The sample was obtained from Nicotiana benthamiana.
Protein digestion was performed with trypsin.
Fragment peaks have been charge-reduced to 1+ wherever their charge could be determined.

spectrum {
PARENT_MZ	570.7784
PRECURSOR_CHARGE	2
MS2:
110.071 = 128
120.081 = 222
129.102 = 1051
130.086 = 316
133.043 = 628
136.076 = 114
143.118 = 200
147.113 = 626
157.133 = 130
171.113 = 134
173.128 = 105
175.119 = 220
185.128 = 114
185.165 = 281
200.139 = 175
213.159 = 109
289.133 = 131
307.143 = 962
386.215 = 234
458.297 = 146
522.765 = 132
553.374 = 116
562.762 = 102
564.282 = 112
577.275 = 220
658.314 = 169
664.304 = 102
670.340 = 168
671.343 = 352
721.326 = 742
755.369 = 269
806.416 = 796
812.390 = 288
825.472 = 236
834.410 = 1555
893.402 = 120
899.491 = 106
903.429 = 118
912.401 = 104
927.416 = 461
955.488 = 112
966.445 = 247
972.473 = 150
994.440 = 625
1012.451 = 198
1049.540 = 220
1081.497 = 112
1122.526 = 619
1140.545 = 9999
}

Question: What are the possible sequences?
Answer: RGFSESGLC[+57.0215]K
Match confidence: near certain

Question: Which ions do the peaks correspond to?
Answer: 147.113 is y1 | 307.143 is y2 | 564.282 is y5 | 927.416 is y8 | 577.275 is b5 | 664.304 is b6 | 721.326 is b7 | 834.410 is b8 | 994.440 is b9 | 129.102 is y1-H2O | 130.086 is y1-NH3 | 289.133 is y2-H2O | 806.416 is a8 | 966.445 is a9 | 1140.545 is p | 120.081 is immonium F | 133.043 is immonium C(cam)